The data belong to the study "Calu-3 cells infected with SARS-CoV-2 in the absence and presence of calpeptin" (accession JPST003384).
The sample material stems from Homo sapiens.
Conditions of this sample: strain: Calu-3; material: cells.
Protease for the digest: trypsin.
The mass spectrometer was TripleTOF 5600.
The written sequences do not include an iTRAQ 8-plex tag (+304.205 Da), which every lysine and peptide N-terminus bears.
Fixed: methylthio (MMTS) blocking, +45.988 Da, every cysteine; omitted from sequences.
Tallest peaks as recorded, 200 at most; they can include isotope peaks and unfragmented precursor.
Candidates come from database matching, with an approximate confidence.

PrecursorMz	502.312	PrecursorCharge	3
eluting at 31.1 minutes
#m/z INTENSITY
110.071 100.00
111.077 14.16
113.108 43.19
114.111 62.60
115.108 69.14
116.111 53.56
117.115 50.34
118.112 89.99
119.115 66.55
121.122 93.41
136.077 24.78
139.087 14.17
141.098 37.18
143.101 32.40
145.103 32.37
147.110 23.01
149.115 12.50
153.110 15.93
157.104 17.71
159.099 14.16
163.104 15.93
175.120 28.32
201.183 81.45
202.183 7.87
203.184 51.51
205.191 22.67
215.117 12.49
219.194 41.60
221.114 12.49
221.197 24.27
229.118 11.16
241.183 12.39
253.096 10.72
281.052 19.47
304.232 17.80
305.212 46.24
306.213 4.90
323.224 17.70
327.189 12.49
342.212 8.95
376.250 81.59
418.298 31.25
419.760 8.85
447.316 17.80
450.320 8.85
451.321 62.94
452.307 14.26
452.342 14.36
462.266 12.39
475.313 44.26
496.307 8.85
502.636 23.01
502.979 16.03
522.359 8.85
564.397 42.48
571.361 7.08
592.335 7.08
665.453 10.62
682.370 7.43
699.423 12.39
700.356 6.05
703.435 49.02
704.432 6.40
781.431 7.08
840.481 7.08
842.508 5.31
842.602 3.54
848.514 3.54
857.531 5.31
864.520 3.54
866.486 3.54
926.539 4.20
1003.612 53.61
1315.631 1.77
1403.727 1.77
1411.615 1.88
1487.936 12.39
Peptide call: AVIDHTIK (98%)
Chemical formula: C54[13C]14H117N17[15N]2O18
Calculated mass: 1503.9234 Da
Protein's organism: Homo sapiens
Order not shown by the fragments: I3-D4
Peak labels: 110.07 (H immonium); 113.11 (reporter ion); 114.11 (reporter ion); 115.11 (reporter ion); 116.11 (reporter ion); 117.12 (reporter ion); 118.11 (reporter ion); 119.12 (reporter ion); 121.12 (reporter ion); 305.21 (tag ion); 306.21 (tag ion isotope); 376.25 (b1); 447.32 (a2); 451.32 (y1); 462.27 (b6-H2O(2+)); 475.31 (b2); 496.31 (prec-H2O(3+)); 564.40 (y2); 665.45 (y3); 703.44 (b4); 704.43 (b4 isotope); 840.48 (b5)